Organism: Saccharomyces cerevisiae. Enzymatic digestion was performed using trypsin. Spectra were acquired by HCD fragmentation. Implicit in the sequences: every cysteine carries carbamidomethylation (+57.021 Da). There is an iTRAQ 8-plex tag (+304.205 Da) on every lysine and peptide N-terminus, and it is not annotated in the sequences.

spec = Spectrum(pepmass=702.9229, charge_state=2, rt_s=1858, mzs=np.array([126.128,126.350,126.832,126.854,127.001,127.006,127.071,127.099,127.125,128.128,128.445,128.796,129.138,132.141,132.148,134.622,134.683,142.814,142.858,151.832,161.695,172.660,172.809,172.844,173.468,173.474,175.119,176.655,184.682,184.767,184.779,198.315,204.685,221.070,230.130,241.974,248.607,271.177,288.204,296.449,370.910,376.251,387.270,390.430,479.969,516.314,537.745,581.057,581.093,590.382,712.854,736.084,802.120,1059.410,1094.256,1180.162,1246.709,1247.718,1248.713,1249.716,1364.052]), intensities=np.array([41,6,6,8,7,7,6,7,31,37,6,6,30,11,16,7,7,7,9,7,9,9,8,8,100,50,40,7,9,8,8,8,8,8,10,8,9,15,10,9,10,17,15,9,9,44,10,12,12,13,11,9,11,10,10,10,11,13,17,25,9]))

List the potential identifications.
AITIADEVLR [0.99]

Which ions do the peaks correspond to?
175.12 = y1 +R, 288.20 = y2 +L, 387.27 = y3 +V, 516.31 = y4 +E, 376.25 = b1 +A, 590.38 = b3 +IT, 271.18 = y2-NH3